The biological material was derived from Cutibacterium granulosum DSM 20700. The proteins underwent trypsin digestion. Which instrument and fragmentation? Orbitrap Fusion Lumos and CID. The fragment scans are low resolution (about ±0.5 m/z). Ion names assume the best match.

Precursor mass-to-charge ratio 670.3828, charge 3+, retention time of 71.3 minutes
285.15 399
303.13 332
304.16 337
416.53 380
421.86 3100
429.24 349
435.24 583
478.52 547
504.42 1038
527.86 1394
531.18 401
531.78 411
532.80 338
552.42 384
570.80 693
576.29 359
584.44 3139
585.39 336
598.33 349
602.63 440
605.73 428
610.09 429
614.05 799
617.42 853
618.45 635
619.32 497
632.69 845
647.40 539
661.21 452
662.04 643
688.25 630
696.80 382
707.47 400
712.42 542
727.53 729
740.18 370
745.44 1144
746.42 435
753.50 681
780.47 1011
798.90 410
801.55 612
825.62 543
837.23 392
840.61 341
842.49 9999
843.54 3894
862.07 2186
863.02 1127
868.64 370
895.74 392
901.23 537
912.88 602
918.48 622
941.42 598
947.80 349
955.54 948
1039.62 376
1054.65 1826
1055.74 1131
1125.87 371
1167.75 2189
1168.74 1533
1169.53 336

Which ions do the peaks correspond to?
504.42  y4+
617.42  y5+ +I
745.44  y7+ +GA
842.49  y8+ +P
421.86  y8++
840.61  b7+
1167.75  b10+ +DVL
584.44  b10++
868.64  b16++
527.86  y10++ or b9++
632.69  b11++ or y12-H2O++
955.54  b8+ or y9+
1054.65  y10+ or b9+
746.42  y7+ isotope
843.54  y8+ isotope
1168.74  b10+ isotope

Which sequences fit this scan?
* KDIEQLLDVLPGAIETVR (secure)

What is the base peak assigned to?
m/z 842.49 is due to y8+, that is, the last 8 residues (PGAIETVR), charge 1+.

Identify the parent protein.
cysteine desulfurase (H641_01823, U1F270), residues 378 to 395 (other genes whose proteins hold it: 1).